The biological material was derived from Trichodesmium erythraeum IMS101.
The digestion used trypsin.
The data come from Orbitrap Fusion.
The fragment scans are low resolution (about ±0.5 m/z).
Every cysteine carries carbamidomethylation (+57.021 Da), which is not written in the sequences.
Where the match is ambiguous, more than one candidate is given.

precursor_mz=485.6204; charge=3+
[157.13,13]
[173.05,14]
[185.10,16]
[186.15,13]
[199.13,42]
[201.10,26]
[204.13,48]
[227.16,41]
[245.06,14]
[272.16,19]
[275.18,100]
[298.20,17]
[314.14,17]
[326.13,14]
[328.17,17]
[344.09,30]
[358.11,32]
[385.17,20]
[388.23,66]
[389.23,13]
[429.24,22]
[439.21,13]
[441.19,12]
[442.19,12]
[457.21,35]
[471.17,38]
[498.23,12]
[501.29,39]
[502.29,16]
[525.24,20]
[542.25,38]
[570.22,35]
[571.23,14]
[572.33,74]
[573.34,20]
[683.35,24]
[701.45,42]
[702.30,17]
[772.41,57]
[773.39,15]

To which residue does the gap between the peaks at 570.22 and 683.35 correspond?
With a residue mass of 113.08, leucine or isoleucine (L/I) matches the gap of 113.13.

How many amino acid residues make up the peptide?
Number of residues: 14.

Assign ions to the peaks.
204.13: y2; 275.18: y3; 388.23: y4; 501.29: y5; 572.33: y6; 701.45: y7; 772.41: y8; 227.16: b2; 471.17: b4; 570.22: b5; 683.35: b6; 442.19: b8 2+; 525.24: b10-H2O 2+; 199.13: a2; 328.17: a3; 389.23: y4 isotope; 502.29: y5 isotope; 571.23: b5 isotope; 573.34: y6 isotope; 702.30: y7 isotope; 773.39: y8 isotope

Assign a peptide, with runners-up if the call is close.
LLEDVLAEALLAGK
Estimated confidence: confident
Runners-up: n/a

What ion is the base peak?
The peak at m/z 275.18 is the ion y3, which here means the last 3 residues (AGK), charge 1+.